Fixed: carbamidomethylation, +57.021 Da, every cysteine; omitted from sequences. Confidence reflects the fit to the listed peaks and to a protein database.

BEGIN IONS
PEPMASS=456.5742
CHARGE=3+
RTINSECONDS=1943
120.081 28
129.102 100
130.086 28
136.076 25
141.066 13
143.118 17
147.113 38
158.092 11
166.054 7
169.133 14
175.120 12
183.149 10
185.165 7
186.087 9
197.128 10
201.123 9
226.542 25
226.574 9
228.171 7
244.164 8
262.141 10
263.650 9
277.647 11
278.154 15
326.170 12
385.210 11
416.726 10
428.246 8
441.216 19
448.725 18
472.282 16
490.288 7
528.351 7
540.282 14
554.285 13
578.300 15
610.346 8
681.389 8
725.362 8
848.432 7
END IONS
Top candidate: VKVEPGAM(+15.99)VYMK
Match probability: 0.99
Also possible: nothing close
Elemental formula: C61H102N14O17S2
Monoisotopic mass: 1366.6989 Da
Mass error: +1.4 ppm
Backbone bonds with an ion: 7 of 11
From protein: TIGR00266 family protein (Ferpe_1439, H9UDB7)
Position in protein: 24-35
Organism: Fervidobacterium pennivorans
Peak labels: 147.11 is y1, 278.15 is y2, 441.22 is y3, 540.28 is y4, 228.17 is b2, 610.35 is b6, 681.39 is b7, 129.10 is y1-H2O, 130.09 is y1-NH3, 848.43 is y8-CH4SO, 326.17 is VEP internal, 136.08 is immonium Y

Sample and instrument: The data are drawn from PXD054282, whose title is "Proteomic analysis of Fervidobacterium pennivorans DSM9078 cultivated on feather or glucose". The origin of the sample is Fervidobacterium pennivorans DSM 9078. Digested with trypsin. These spectra were measured on Orbitrap Exploris 480.